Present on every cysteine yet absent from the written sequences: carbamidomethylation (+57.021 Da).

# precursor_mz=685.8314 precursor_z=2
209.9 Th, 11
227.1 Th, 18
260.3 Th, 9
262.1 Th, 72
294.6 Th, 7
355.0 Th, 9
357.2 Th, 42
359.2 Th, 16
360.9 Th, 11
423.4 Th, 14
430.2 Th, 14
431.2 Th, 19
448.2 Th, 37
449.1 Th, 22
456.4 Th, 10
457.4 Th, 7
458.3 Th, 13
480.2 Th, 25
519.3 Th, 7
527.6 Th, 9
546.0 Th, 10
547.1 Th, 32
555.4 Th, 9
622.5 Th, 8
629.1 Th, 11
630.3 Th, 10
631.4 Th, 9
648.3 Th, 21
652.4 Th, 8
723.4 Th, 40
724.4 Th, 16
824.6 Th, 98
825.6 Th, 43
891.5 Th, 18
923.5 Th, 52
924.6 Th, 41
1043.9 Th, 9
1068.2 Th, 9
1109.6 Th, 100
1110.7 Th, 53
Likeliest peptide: SSSPAPAEPVDASR - 95%
Formula: C56H91N17O23
Share of listed intensity explained: 53%
Backbone bonds with an ion: 5 of 13
Precursor neutral mass: 1369.648 Da
Residues the ladder does not order: P6-P9, D11-R14
Peak assignments: y4 (448.2); y11 (1109.6); y11 2+ (555.4); b4 (359.2); b5 (430.2); b9 (824.6); b10 (923.5); y4-NH3 (431.2); y2 or b3 (262.1); b9 13C (825.6); y11 13C (1110.7)

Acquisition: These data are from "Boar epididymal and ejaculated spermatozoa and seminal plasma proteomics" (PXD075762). Organism: Sus scrofa domesticus. Experimental condition: strain: Pietrain; material: epididymal spermatozoa; health: mature fertile; fraction: gel band 19; extract: SDS extraction, SDS-PAGE in-gel tryptic digest. The digest was prepared with trypsin. Recorded with CID fragmentation (instrument: LTQ Orbitrap Velos). Fragment tolerance: 0.5 m/z.